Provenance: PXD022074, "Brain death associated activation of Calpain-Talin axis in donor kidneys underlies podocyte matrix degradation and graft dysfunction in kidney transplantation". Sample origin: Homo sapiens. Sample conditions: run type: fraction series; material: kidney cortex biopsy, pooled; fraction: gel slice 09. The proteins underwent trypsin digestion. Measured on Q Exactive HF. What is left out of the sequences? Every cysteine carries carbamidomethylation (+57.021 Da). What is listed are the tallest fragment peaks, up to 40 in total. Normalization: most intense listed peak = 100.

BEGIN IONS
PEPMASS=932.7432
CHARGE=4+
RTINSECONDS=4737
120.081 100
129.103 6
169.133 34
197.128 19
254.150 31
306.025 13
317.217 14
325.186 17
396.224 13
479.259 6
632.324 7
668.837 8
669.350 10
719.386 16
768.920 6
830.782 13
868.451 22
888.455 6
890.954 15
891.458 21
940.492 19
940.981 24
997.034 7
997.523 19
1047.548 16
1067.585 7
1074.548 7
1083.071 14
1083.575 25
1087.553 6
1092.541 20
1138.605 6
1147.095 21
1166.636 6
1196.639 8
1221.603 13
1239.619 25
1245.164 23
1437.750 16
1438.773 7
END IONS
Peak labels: -
Proposed sequence: unknown
Observed mass: 3726.944 Da